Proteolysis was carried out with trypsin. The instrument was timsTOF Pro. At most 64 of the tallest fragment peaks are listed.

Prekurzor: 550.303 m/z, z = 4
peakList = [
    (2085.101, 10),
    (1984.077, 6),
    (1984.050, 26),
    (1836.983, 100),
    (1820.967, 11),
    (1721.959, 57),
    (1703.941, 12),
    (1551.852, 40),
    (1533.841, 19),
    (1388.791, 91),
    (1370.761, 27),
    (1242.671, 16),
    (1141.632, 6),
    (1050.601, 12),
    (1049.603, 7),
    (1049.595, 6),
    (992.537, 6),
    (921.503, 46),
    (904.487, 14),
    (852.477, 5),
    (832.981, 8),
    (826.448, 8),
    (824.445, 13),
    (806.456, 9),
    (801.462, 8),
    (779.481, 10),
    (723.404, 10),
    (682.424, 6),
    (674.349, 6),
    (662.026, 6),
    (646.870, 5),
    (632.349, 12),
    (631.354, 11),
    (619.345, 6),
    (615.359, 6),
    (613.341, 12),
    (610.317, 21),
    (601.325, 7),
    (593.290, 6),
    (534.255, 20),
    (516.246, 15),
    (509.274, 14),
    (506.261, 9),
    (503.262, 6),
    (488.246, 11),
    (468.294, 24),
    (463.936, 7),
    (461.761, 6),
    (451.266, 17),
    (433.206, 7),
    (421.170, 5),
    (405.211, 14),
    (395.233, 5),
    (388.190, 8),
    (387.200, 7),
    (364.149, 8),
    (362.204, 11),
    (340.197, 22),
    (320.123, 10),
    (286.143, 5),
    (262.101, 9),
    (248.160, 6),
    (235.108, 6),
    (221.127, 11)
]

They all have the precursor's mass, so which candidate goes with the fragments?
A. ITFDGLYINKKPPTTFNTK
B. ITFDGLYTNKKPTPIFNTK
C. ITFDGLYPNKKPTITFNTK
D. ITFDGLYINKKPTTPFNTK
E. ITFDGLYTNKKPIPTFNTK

C, sequence ITFDGLYPNKKPTITFNTK.

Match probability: 0.99
Labelled peaks: {"y2": 248.16, "y4": 509.27, "y5": 610.32, "y6": 723.40, "y7": 824.45, "y8": 921.50, "y9": 1049.60, "y12": 1388.79, "y13": 1551.85, "y14++": 832.98, "y15": 1721.96, "y17": 1984.05, "y17++": 992.54, "y17+++": 662.03, "y18": 2085.10, "b3": 362.20, "b5": 534.26, "b16": 1836.98, "y5-NH3": 593.29, "y8-NH3": 904.49, "y12-H2O": 1370.76, "y13-H2O": 1533.84, "y15-H2O": 1703.94, "y15-H2O++": 852.48, "b5-H2O": 516.25, "a5": 506.26, "FDG internal": 320.12, "PNK internal": 340.20, "TFD internal": 364.15, "TFDG internal": 421.17, "FDGL internal": 433.21, "PNKK internal": 468.29, "YPNK internal": 503.26, "PTITFN internal": 674.35}